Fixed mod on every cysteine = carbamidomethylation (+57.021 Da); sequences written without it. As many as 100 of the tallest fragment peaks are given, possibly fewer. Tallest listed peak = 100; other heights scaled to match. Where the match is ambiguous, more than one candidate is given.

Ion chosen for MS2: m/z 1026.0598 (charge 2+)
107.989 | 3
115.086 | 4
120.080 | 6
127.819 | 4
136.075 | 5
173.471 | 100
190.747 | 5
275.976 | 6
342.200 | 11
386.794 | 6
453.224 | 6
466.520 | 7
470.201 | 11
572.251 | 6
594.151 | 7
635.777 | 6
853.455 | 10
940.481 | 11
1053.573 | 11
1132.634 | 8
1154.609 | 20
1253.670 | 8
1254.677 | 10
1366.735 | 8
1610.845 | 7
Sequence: IDIVDELVTLSGQHSVIGR
ID confidence: 0.90
Calculated monoisotopic mass: 2050.1059 Da
Precursor error: -0.4 ppm
Matched intensity: 31%
Source protein: Superoxide dismutase [Cu-Zn] (ROHU_012139, A0A498LF02)
Residues: 98-116
Taxon: Labeo rohita
Observed mass: 2050.105 Da
Order not fixed by the main ion series: I1-I3, D5-L7, G12-R19
Interpreted peaks: 1154.609 -> y11 | 1053.573 -> y10 | 940.481 -> y9 | 342.200 -> b3 | 1254.677 -> y12 iso1 | 853.455 -> y8 | 1253.670 -> y12 | 1610.845 -> y15

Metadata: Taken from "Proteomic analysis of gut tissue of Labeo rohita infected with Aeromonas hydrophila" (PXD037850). The biological material was derived from Labeo rohita. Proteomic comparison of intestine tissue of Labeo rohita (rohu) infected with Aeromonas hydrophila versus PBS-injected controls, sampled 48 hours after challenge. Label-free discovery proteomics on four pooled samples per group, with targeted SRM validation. Proteins were cut into peptides with trypsin. Fragment spectra were generated by HCD and measured on Orbitrap Fusion.